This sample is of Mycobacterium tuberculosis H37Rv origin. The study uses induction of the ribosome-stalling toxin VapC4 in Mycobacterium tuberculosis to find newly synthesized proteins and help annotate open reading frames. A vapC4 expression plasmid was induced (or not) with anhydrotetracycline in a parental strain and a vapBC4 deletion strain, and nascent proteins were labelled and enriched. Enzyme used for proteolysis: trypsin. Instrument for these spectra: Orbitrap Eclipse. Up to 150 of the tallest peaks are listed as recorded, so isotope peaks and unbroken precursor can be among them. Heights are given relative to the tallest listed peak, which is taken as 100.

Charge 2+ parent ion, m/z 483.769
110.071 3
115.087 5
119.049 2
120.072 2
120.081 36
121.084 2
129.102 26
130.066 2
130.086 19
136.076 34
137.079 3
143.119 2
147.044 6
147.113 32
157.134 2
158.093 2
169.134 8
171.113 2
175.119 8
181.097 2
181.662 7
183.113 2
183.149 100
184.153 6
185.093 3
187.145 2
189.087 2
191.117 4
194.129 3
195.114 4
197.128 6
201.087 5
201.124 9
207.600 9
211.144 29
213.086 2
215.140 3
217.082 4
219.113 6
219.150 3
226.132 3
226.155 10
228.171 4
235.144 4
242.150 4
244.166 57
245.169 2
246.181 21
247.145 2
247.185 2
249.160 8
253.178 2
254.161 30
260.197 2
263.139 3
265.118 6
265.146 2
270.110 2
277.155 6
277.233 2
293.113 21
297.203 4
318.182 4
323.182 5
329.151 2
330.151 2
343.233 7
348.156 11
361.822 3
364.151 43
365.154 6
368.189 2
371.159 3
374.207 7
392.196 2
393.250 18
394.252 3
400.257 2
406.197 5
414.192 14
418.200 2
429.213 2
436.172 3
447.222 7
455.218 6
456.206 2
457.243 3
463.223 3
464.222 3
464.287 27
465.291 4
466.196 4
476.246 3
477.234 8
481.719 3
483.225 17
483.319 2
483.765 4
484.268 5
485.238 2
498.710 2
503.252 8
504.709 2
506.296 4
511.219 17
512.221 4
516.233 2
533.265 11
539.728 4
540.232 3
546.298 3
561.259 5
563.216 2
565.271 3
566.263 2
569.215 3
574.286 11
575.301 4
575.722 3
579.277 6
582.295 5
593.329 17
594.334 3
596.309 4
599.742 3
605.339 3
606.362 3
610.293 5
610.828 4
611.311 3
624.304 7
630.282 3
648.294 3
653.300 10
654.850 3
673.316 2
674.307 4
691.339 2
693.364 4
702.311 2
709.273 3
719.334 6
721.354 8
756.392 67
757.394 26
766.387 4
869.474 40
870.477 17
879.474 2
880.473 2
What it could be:
* PLYEAFVK: 99%
PTMs: none; Formula: C48H71N9O12; Intensity explained: 61%; Bond coverage: 7 of 7; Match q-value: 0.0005; Protein match: UDP-galactopyranose mutase (glf, P9WIQ1); Protein's organism: Mycobacterium tuberculosis
Assignments: 147.113 = y1, 246.181 = y2, 393.250 = y3, 464.287 = y4, 593.329 = y5, 756.392 = y6, 869.474 = y7, 211.144 = b2, 374.207 = b3, 503.252 = b4, 574.286 = b5, 721.354 = b6, 129.102 = y1-H2O, 130.086 = y1-NH3, 228.171 = y2-H2O, 183.149 = a2, 693.364 = a6, 483.765 = precursor²⁺, 191.117 = int. AF-CO, 201.087 = int. EA, 219.113 = int. AF, 219.150 = int. FV-CO, 247.145 = int. FV, 249.160 = int. LY-CO, 265.118 = int. YE-CO, 277.155 = int. LY, 293.113 = int. YE, 318.182 = int. AFV, 348.156 = int. EAF, 364.151 = int. YEA, 406.197 = int. LYE, 447.222 = int. EAFV, 477.234 = int. LYEA, 511.219 = int. YEAF, 120.081 = F immonium, 136.076 = Y immonium, 121.084 = F immonium+i, 137.079 = Y immonium+i, 184.153 = a2+i, 247.185 = y2+i, 365.154 = int. YEA+i, 394.252 = y3+i, 465.291 = y4+i, 512.221 = int. YEAF+i, 594.334 = y5+i, 757.394 = y6+i, 870.477 = y7+i